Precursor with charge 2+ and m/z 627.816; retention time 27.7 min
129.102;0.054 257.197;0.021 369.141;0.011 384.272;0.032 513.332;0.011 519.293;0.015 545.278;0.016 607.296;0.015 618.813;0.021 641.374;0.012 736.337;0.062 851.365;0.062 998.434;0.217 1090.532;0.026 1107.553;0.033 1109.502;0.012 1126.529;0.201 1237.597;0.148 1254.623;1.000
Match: KKFDEGRNNF
Probability correct: 99%
Runners-up: none close
PTMs: none | Molecular formula: C55H83N17O17 | Monoisotopic mass: 1253.6153 Da | Matched intensity: 83% | Backbone bonds with an ion: 6 of 9 | Protein's organism: Homo sapiens | Stretches of unproven order: G6-N9
Assigned peaks:
  1254.623 precursor
  998.434 y8
  1126.529 y9
  851.365 y7
  736.337 y6
  257.197 b2
  618.813 precursor-H2O(2+)
  545.278 b9(2+)
  607.296 y5
  519.293 b4
  1109.502 y9-NH3

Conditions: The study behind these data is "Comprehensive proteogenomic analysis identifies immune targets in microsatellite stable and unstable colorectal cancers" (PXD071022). Organism of origin: Homo sapiens. Recorded for this sample: material: primary tumor tissue (colon); clinical group: colorectal adenocarcinoma; extract: HLA class I peptides (W6/32 immunoprecipitation). Peptides analyzed as is, no protease digest. Spectra from Orbitrap Ascend.